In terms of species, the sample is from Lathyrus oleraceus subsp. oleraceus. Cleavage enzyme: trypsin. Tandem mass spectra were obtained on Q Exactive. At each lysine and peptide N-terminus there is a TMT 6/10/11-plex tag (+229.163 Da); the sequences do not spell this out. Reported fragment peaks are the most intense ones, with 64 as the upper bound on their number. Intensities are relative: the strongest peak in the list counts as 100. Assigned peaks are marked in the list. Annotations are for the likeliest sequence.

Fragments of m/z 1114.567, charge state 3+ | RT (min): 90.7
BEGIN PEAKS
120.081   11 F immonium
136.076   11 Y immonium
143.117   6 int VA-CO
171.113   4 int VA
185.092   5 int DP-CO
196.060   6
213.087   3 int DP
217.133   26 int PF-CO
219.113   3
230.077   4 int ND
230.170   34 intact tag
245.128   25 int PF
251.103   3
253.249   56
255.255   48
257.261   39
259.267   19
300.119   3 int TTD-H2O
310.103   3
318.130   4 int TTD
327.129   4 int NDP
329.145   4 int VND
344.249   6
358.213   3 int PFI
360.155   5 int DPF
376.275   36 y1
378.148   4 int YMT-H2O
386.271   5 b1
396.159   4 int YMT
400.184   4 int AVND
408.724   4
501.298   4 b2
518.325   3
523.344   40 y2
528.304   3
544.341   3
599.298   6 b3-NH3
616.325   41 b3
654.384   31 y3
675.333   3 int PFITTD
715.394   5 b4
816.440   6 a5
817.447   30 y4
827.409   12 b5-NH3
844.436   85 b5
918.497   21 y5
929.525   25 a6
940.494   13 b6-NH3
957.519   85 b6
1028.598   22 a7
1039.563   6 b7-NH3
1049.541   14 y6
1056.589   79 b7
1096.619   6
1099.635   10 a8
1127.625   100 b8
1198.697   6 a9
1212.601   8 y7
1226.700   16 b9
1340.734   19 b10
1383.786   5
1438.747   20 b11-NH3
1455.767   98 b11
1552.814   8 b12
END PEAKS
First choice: RDDVELVAVNDPFITTDYMTYMFK
Certainty: 99%
Chemical formula: C146[13C]8H235N31[15N]2O45S2 | Monoisotopic mass: 3340.6765 Da | Intensity explained: 83% | Precursor neutral mass: 3340.679 Da | Order taken from the database: F13-D17